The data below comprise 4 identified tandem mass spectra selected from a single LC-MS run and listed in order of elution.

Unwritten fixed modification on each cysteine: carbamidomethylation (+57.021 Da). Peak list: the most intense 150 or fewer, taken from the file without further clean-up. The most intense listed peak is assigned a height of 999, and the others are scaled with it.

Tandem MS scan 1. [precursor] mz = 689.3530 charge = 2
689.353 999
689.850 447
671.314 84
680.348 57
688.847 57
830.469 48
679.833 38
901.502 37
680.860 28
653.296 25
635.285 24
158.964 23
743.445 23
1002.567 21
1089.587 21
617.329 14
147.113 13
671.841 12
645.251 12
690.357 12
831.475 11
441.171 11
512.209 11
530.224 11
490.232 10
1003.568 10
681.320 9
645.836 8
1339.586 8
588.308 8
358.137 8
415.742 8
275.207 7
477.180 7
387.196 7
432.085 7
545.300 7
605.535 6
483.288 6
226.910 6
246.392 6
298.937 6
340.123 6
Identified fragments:
mz,ion
147.113,y1
275.207,y2
358.137,b5-18
415.742,y9^2
530.224,b7-18
545.300,y12^2
617.329,y14^2
645.836,y15^2
680.348,precursor-18^2
689.353,precursor^2
689.850,precursor^2 13C
690.357,precursor^2 13C2
743.445,y8
830.469,y9
831.475,y9 13C
901.502,y10
1002.567,y11
1003.568,y11 13C
1089.587,y12
Best hit: SGGSSTASGGPGSLKK (99%)
Explained intensity: 81%
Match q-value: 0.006
From protein: Splicing factor, arginine/serine-rich 19 (Scaf1, Q5U4C3)

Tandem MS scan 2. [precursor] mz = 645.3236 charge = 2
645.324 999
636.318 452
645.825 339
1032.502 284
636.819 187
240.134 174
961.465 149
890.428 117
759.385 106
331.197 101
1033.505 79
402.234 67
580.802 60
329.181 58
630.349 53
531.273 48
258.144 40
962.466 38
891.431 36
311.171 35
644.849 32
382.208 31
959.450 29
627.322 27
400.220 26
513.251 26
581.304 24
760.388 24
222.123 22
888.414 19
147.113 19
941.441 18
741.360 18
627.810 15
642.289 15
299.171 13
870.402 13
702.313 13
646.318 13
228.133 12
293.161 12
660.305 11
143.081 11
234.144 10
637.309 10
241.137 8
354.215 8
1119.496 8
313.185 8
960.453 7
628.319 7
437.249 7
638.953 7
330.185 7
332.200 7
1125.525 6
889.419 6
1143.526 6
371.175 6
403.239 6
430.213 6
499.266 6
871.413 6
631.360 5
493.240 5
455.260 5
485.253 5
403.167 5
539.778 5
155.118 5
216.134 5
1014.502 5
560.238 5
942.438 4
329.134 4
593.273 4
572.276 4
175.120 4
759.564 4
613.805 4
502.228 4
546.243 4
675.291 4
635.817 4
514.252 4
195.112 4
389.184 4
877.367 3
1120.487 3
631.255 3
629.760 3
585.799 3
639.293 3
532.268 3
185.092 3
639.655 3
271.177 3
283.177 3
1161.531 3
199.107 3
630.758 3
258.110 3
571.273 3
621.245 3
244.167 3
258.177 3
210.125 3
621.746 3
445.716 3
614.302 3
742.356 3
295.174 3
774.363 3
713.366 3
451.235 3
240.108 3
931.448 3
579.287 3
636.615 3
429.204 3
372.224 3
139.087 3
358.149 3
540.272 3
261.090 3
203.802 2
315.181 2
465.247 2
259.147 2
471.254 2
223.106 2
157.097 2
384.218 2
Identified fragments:
mz,ion
143.081,int(AA)
147.113,y1
157.097,int(PS-28)
185.092,int(PS)
216.134,y2-18
234.144,y2
240.134,b2-18
241.137,b2-18 13C
258.144,b2
259.147,b2 13C
261.090,int(ME)
271.177,int(KAA)
311.171,b3-18
313.185,y3-18
329.181,b3
330.185,b3 13C
331.197,y3
332.200,y3 13C
372.224,a4
382.208,b4-18
400.220,b4
402.234,y4
403.167,int(AAME)
403.239,y4 13C
445.716,y8^2
513.251,b5-18
514.252,b5-18 13C
531.273,y5
572.276,b11^2
580.802,y11^2
581.304,y11^2 13C
630.349,y6
636.318,precursor-18^2
636.819,precursor-18^2 13C
642.289,b6-18
645.324,precursor^2
645.825,precursor^2 13C
660.305,b6
741.360,b7-18
759.385,y7
760.388,y7 13C
870.402,b8-18
871.413,b8-18 13C
888.414,b8
889.419,b8 13C
890.428,y8
891.431,y8 13C
931.448,a9
941.441,b9-18
942.438,b9-18 13C
959.450,b9
960.453,b9 13C
961.465,y9
962.466,y9 13C
1032.502,y10
1033.505,y10 13C
1125.525,b11-18
1143.526,b11
Best hit: EKAAMEVEAPSK (99%)
Explained intensity: 90%
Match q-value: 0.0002

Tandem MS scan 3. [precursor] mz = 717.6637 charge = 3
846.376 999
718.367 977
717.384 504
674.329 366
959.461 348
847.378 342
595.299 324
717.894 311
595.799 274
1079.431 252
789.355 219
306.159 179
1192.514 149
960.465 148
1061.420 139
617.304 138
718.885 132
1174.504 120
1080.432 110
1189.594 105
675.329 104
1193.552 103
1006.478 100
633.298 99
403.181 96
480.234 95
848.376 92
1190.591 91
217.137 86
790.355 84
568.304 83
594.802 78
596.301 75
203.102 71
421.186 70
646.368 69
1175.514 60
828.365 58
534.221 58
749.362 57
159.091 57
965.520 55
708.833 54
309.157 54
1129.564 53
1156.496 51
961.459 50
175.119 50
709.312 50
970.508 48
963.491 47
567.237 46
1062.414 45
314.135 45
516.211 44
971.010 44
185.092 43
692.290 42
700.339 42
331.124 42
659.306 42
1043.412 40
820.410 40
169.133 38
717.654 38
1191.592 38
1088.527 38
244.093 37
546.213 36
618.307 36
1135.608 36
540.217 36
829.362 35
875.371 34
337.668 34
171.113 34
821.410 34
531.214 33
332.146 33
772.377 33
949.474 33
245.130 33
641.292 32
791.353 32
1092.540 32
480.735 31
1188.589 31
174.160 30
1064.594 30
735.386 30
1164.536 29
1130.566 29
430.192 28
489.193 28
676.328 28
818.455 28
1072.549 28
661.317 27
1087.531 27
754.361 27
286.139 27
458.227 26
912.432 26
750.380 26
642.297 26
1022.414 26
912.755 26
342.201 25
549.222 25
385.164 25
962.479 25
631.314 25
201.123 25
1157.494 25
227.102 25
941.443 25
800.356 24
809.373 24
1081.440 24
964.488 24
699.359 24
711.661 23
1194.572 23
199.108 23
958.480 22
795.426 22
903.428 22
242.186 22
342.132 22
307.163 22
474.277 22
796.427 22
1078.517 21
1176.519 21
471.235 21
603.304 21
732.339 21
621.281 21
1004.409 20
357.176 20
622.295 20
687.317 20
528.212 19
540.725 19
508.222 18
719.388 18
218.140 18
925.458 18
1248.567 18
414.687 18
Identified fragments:
mz,ion
171.113,int(GL)
175.119,y1
185.092,b2-18
203.102,b2
244.093,int(GEG)
286.139,int(LGD)
306.159,y2
307.163,y2 13C
309.157,y5^2
314.135,b3-18
331.124,int(GSGE)
332.146,b3
337.668,y6^2
357.176,int(GEGL)
403.181,b4
414.687,y8-18^2
421.186,y3
480.234,y9^2
480.735,y9^2 13C
516.211,b5-18
534.221,b5
617.304,y5
618.307,y5 13C
674.329,y6
675.329,y6 13C
676.328,y6 13C2
692.290,b7
711.661,precursor-18^3
789.355,y7
790.355,y7 13C
791.353,y7 13C2
809.373,y17^2
828.365,y8-18
829.362,y8-18 13C
846.376,y8
847.378,y8 13C
848.376,y8 13C2
941.443,y9-18
959.461,y9
960.465,y9 13C
1022.414,b11
1061.420,b12-18
1072.549,y10
1079.431,b12
1080.432,b12 13C
1081.440,b12 13C2
1129.564,y11
1130.566,y11 13C
1174.504,b13-18
1175.514,b13-18 13C
1176.519,b13-18 13C2
1192.514,b13
Best hit: TTEAMGTGSGEGLLGDGPVDMR (99%)
Explained intensity: 47%
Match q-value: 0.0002
From protein: Transcriptional repressor p66 alpha (Gatad2a, Q8CHY6)

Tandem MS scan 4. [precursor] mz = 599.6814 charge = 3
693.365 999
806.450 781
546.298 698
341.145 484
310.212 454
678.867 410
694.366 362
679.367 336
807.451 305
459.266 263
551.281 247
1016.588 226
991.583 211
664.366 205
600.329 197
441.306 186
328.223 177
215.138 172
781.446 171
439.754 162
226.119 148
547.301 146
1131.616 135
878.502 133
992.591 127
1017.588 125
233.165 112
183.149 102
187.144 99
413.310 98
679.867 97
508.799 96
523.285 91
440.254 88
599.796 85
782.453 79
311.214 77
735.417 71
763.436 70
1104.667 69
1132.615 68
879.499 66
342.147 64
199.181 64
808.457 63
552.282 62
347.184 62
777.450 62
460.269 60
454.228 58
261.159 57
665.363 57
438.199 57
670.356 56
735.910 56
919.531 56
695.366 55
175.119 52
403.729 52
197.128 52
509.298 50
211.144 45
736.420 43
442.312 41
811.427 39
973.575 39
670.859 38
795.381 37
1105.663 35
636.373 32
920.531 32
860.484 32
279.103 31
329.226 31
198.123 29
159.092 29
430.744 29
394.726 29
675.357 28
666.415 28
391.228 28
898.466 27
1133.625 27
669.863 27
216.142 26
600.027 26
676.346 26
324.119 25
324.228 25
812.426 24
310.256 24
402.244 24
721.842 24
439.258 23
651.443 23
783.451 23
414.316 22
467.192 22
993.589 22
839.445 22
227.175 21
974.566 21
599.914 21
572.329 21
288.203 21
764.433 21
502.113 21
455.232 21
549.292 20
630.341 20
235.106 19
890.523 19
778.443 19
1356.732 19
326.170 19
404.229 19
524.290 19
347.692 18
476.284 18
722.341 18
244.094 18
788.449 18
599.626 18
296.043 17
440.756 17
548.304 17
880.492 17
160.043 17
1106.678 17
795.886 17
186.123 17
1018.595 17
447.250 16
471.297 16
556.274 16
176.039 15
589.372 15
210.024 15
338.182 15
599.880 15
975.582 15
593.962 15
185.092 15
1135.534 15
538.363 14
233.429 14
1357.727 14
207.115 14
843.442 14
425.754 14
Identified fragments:
mz,ion
175.119,y1
183.149,int(IP-28)
187.144,a2
197.128,b2-18
198.123,int(PQ-28)
199.181,int(II-28)
207.115,int(FS-28)
211.144,int(IP)
215.138,b2
216.142,b2 13C
226.119,int(PQ)
227.175,int(II)
233.165,int(LF-28)
235.106,int(FS)
244.094,int(QD)
261.159,int(LF)
288.203,y2
310.212,b3-18
311.214,b3-18 13C
324.228,int(IIP)
326.170,int(DPI)
328.223,b3
329.226,b3 13C
338.182,y6-18^2
341.145,int(PQD)
342.147,int(PQD) 13C
347.184,y6^2
394.726,y7-18^2
402.244,y3
403.729,y7^2
404.229,y7^2 13C
413.310,a4
414.316,a4 13C
438.199,int(PQDP)
439.258,int(DPIL)
441.306,b4
442.312,b4 13C
454.228,int(IPQD)
455.232,int(IPQD) 13C
459.266,y4
460.269,y4 13C
471.297,int(PILF)
508.799,y9^2
509.298,y9^2 13C
538.363,b5
546.298,y5
547.301,y5 13C
548.304,y5 13C2
551.281,int(PQDPI)
552.282,int(PQDPI) 13C
630.341,y11^2
664.366,int(PQDPIL)
666.415,b6
669.863,y12-18^2
670.356,y12-17^2
670.859,y12-17^2 13C
675.357,y6-18
676.346,y6-17
678.867,y12^2
679.367,y12^2 13C
679.867,y12^2 13C2
693.365,y6
694.366,y6 13C
695.366,y6 13C2
763.436,b7-18
764.433,b7-18 13C
781.446,b7
782.453,b7 13C
783.451,b7 13C2
788.449,y7-18
806.450,y7
807.451,y7 13C
808.457,y7 13C2
860.484,b8-18
878.502,b8
879.499,b8 13C
919.531,y8
920.531,y8 13C
973.575,b9-18
974.566,b9-17
991.583,b9
992.591,b9 13C
993.589,b9 13C2
1016.588,y9
1017.588,y9 13C
1018.595,y9 13C2
1104.667,b10
1105.663,b10 13C
1131.616,y10
1132.615,y10 13C
1133.625,y10 13C2
1356.732,y12
1357.727,y12 13C
Best hit: LTIIPQDPILFSGNLR (99%)
Explained intensity: 85%
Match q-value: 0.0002

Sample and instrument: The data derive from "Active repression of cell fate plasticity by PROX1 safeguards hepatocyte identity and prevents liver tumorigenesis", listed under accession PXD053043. The sample comes from Mus musculus. The study asks whether lineage-specific repressors such as PROX1 actively suppress alternative cell fates to safeguard hepatocyte identity and prevent liver cancer. For the proteomics part, PROX1 was immunoprecipitated from nuclear lysates of mouse liver and hippocampus, with control IgG pull-downs, to identify PROX1 interaction partners. The sample: strain: C57BL/6N; extract: nuclear lysate immunoprecipitation. The peptides result from digestion with trypsin. The instrument in this experiment was Orbitrap Exploris 480; ions were fragmented by HCD.